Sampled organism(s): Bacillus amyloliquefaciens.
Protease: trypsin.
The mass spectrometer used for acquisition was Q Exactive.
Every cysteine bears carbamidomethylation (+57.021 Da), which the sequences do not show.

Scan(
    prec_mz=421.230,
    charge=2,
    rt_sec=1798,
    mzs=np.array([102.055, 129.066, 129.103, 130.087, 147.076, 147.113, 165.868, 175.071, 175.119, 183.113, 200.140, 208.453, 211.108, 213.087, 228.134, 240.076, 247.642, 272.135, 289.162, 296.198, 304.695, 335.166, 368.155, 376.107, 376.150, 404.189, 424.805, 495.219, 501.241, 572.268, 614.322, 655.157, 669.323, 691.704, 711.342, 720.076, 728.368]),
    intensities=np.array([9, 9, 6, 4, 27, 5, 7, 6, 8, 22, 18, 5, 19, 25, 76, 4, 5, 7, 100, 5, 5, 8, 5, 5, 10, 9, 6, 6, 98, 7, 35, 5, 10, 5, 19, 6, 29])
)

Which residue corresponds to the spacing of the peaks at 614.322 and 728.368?
The observed gap, 114.046, agrees with the residue mass of asparagine (N), 114.043.

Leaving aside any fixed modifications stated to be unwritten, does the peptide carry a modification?
Negative.

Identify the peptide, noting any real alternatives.
LNLPDNR, secure

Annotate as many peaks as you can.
{"y1": 175.119, "a2": 200.140, "b2-NH3": 211.108, "internal PD": 213.087, "b2": 228.134, "y2-NH3": 272.135, "y2": 289.162, "y3": 404.189, "y4": 501.241, "y5": 614.322, "y6-NH3": 711.342, "y6": 728.368}

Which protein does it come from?
Acetylglucosaminylphosphatidylinositol deacetylase (BKP66_08830, A0AAP7TBR3), residues 77 to 83.

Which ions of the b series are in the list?
b2.

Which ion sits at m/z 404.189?
The ion y3 gives the peak at m/z 404.189; it corresponds to the last 3 residues (DNR), charge 1+.

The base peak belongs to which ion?
m/z 289.162 corresponds to y2, i.e. the last 2 residues (NR), charge 1+.